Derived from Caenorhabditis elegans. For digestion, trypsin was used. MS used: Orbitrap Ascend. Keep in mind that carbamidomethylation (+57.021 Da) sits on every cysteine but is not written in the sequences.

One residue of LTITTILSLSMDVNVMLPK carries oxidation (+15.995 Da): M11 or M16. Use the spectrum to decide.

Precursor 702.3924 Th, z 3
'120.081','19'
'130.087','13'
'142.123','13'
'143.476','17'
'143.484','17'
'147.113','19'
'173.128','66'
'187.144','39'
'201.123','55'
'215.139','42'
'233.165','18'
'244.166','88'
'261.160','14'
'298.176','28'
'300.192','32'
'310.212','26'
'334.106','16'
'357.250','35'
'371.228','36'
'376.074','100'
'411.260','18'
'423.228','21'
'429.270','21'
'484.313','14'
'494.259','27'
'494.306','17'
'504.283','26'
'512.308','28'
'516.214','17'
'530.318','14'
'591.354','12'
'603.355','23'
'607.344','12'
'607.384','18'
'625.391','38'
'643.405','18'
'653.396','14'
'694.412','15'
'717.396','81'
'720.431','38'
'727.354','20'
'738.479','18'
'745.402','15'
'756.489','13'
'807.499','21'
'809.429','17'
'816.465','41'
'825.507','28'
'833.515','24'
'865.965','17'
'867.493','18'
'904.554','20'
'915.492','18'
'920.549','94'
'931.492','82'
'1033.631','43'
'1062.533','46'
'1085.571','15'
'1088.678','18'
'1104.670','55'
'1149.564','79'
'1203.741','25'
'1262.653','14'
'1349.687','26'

So it is M16: LTITTILSLSMDVNVM(ox)LPK. On the basis of y(6) at 717.396, y(7) at 816.465 and y(8) at 931.492, the site that fits is M16, not M11.

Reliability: 0.99
Peak identities: 244.166 (y(2)), 931.492 (y(8)), 717.396 (y(6)), 1149.564 (y(10)), 173.128 (LS-28 internal), 201.123 (LS internal), 1062.533 (y(9)), 215.139 (b(2)), 816.465 (y(7)), 187.144 (a(2)), 625.391 (b(6)-18), 357.250 (y(3)), 825.507 (b(8)-18), 512.308 (b(5)-18), 310.212 (b(3)-18), 504.283 (y(4)), 1349.687 (y(12)), 603.355 (y(5)), 429.270 (b(4)), 147.113 (y(1)), 867.493 (y(8)-64), 738.479 (b(7)-18), 411.260 (b(4)-18), 643.405 (b(6)), 334.106 (SMD internal), 1085.571 (y(10)-64), 1262.653 (y(11)), 653.396 (y(6)-64), 530.318 (b(5)), 756.489 (b(7)), 130.087 (y(1)-17)